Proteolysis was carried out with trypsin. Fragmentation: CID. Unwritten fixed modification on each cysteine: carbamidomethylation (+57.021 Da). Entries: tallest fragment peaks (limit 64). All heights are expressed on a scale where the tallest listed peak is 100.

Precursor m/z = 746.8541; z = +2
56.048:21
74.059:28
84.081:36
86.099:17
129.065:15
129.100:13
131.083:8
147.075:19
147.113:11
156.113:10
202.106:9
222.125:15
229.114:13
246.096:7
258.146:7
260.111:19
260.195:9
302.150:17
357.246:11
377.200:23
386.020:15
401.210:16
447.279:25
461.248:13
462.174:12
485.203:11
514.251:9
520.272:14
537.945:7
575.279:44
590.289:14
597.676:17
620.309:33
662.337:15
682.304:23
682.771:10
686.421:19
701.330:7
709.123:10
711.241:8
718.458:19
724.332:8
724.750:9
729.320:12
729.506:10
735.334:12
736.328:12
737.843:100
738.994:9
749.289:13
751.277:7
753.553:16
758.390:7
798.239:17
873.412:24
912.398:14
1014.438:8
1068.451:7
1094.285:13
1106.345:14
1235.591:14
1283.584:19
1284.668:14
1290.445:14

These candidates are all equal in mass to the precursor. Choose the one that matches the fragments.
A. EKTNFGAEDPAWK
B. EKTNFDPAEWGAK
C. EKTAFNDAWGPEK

Option B. Matches (b and y ions) = 5 for A, 9 for B and 3 for C.

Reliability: confident
Peak annotations: imm. T (74.059); imm. K-17 (84.081); y1 (147.113); b2 (258.146); y4 (461.248); y5 (590.289); b5 (620.309); b6 (735.334); parent-18^2 (737.843); y7 (758.390); y8 (873.412); b9-18 (1014.438); y11 (1235.591)